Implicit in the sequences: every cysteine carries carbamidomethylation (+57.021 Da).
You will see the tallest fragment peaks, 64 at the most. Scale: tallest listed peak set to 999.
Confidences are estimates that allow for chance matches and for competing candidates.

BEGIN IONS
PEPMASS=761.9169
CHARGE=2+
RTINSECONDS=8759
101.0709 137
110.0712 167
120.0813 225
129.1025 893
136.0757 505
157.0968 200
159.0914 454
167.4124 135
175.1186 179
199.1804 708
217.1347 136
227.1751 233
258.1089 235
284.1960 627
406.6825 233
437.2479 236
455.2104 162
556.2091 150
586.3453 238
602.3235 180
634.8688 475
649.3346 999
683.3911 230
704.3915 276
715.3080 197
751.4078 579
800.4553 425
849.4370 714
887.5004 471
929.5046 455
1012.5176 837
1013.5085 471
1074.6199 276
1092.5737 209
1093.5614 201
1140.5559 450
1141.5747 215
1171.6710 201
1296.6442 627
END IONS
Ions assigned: [(101.0709, "Q immonium"), (129.1025, "internal GV-CO"), (136.0757, "Y immonium"), (157.0968, "internal GV"), (175.1186, "y1"), (199.1804, "a2"), (227.1751, "b2"), (284.1960, "b3"), (437.2479, "y3"), (649.3346, "y5"), (849.4370, "y7"), (1012.5176, "y8"), (1140.5559, "y9"), (1296.6442, "y11")]
Best candidate: ILGVQYSIPDYVR
Conf.: 0.99
Modifications: none; Matched intensity: 51%; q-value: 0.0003; Measured neutral mass: 1521.819 Da; Order taken from the database: S7-I8, P9-D10, Y11-V12

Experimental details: The protein sample was treated with trypsin for digestion. Which instrument? Q Exactive.